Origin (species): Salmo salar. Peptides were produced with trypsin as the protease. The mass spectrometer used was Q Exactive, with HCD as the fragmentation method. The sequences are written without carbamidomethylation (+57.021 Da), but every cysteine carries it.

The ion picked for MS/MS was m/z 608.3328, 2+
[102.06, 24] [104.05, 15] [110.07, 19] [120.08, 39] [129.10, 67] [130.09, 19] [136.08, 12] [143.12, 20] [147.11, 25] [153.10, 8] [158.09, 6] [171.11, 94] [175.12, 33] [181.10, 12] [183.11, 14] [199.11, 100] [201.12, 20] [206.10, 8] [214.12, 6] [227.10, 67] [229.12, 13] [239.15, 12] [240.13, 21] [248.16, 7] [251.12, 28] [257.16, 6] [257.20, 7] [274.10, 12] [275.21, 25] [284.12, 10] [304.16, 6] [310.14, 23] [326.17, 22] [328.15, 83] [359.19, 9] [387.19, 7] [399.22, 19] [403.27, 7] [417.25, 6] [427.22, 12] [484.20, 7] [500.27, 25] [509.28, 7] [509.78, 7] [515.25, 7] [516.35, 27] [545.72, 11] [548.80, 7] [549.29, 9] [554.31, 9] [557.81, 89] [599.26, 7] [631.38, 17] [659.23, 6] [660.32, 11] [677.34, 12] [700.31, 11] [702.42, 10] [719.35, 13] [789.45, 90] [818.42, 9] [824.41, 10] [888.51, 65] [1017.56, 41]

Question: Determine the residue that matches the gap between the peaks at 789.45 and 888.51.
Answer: The interval measures 99.06 and matches valine (V), residue mass 99.07.

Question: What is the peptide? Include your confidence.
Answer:
1. TPEVSADLQKK - confident

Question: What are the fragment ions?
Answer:
| m/z | ion |
|---|---|
| 147.11 | y1 |
| 275.21 | y2 |
| 403.27 | y3 |
| 516.35 | y4 |
| 631.38 | y5 |
| 702.42 | y6 |
| 789.45 | y7 |
| 888.51 | y8 |
| 1017.56 | y9 |
| 509.28 | y9++ |
| 557.81 | y10++ |
| 199.11 | b2 |
| 328.15 | b3 |
| 427.22 | b4 |
| 700.31 | b7 |
| 129.10 | y1-H2O |
| 130.09 | y1-NH3 |
| 257.20 | y2-H2O |
| 500.27 | y9-H2O++ |
| 548.80 | y10-H2O++ |
| 549.29 | y10-NH3++ |
| 181.10 | b2-H2O |
| 310.14 | b3-H2O |
| 171.11 | a2 |
| 399.22 | a4 |
| 201.12 | internal EV-CO |
| 227.10 | internal PE |
| 229.12 | internal EV |
| 257.16 | internal QK |
| 274.10 | internal SAD |
| 326.17 | internal PEV |
| 387.19 | internal EVSA |
| 102.06 | immonium E |

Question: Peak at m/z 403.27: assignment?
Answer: You are looking at y3 at m/z 403.27, which corresponds to the last 3 residues (QKK), charge 1+.

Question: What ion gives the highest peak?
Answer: The identity of the m/z 199.11 peak is b2: the first 2 residues (TP), charge 1+.

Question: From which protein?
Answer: Lipocalin (LOC106590529, A0A1S3QB59), residues 144 to 154.